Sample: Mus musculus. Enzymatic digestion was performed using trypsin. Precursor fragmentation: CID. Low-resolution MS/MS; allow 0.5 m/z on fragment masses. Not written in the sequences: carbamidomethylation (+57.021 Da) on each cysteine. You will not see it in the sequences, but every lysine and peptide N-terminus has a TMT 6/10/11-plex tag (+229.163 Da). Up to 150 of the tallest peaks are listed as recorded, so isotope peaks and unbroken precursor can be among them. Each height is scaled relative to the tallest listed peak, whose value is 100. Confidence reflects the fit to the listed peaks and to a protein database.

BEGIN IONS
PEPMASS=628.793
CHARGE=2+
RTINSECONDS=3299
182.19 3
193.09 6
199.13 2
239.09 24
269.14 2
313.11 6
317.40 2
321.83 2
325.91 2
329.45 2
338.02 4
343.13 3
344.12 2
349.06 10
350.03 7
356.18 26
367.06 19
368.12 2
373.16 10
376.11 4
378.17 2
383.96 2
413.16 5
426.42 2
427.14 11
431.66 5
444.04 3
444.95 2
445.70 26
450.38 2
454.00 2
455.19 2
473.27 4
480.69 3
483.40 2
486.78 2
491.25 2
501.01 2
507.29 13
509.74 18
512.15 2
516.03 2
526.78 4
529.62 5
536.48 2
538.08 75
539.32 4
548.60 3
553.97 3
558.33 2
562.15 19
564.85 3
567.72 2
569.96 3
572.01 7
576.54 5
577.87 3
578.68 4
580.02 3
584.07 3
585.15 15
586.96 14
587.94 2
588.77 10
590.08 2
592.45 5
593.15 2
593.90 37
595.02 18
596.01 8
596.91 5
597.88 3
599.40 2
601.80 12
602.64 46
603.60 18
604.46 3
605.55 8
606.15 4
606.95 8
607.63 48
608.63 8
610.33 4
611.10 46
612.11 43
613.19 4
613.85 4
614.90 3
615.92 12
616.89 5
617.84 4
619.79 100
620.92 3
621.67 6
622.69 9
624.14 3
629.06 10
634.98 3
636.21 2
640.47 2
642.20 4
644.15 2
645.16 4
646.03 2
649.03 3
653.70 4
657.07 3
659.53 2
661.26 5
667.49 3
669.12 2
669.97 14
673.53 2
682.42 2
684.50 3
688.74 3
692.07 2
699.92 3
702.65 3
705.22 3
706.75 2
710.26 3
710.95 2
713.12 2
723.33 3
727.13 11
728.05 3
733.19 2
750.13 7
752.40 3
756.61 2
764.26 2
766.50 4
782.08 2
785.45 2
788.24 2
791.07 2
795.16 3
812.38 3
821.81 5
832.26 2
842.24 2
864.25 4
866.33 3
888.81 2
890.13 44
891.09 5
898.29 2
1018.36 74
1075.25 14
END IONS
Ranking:
- NYYGYQGY - 98%
Matched intensity: 29%
Bonds covered: 6 of 7
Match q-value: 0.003
Protein: Heterogeneous nuclear ribonucleoprotein U-like protein 2 (Hnrnpul2, Q00PI9)
Species: Mus musculus
Peptide ends: one end was not made by the enzyme
Stretches of unproven order: N1-Y2
Peak labels:
mz,ion
619.79,prec-H2O++
1018.36,b6
890.13,b5
239.09,y2
367.06,y3
669.97,b3
586.96,y5
1075.25,b7
507.29,b2
727.13,b4
349.06,y3-H2O
750.13,y6
891.09,b5 isotope
642.20,a3
728.05,b4 isotope
587.94,y5 isotope
368.12,y3 isotope